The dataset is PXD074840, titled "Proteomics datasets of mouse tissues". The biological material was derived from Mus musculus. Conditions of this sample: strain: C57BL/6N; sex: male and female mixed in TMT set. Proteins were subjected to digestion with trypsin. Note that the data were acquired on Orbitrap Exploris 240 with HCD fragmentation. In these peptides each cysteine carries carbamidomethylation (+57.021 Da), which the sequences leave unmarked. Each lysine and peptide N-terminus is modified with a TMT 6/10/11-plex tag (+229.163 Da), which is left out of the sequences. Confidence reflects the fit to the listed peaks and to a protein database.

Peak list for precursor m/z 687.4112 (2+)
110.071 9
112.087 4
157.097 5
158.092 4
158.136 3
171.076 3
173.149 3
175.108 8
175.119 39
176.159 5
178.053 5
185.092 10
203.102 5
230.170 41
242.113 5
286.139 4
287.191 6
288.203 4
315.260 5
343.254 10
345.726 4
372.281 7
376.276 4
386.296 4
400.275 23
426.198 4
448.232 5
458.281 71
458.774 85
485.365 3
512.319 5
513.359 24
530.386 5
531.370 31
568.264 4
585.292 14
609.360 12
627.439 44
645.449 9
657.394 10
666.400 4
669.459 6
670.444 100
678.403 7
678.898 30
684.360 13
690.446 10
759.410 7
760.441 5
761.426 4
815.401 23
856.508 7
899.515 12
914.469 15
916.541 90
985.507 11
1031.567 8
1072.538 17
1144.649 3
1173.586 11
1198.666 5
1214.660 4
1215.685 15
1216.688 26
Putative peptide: LDPETGKR, 75%
Ion assignments: 112.087 is immonium R-NH3 | 158.092 is y1-NH3 | 175.119 is y1 | 230.170 is cleaved tag | 315.260 is a1 | 343.254 is b1 | 345.726 is y4^2+ | 458.281 is b2 | 458.774 is y6^2+ | 678.403 is precursor-H2O^2+ | 678.898 is precursor-NH3^2+ | 690.446 is y4 | 899.515 is y6-NH3 | 916.541 is y6 | 1031.567 is y7